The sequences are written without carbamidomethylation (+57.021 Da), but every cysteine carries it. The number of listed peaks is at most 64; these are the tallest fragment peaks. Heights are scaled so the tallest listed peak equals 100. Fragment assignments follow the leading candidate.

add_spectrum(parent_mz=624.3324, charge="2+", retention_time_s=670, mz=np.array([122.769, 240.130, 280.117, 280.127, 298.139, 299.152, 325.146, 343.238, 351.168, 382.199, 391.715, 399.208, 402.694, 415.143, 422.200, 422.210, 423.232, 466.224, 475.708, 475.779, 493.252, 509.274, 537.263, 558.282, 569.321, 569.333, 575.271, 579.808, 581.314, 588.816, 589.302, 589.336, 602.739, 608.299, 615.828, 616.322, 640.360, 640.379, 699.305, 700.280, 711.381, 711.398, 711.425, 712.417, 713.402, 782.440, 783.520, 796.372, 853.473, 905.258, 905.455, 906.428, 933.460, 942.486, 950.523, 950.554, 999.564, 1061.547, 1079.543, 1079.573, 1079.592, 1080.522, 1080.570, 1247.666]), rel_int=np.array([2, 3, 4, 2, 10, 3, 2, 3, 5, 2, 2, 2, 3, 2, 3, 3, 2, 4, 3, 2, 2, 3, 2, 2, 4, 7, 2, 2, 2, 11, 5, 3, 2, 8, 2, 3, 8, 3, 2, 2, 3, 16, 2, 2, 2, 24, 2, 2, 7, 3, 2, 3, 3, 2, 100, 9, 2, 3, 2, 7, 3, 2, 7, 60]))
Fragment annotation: y3 +PVK at 343.238 | y5 +PE at 569.333 | y6 +A at 640.360 | y7 +A at 711.398 | y8 +A at 782.440 | y8^2+ at 391.715 | y9 +A at 853.473 | y10 +P at 950.523 | y11 +E at 1079.573 | y12^2+ +P at 588.816 | b3 +APE at 298.139 | b5 +PA at 466.224 | b6 +A at 537.263 | b7 +A at 608.299 | y11-18 at 1061.547 | y12-18^2+ at 579.808 | b3-18 at 280.127 | precursor-17^2+ at 615.828 | y11 isotope at 1080.570
Candidates:
1. APEPAAAAPEPVK, near certain
Modifications: none
Formula: C56H90N14O18
Calculated mass: 1246.6558 Da
Precursor error: -4.4 ppm
Bond coverage: 9 of 12
Protein match: Arylesterase-related protein (CC_3441, Q9A2W5)
Organism: Caulobacter vibrioides
Observed mass: 1246.650 Da

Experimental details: The sample material stems from Caulobacter vibrioides. Conditions of this sample: material: whole cells (total protein fraction). The protease used was trypsin. Acquisition instrument: timsTOF Pro.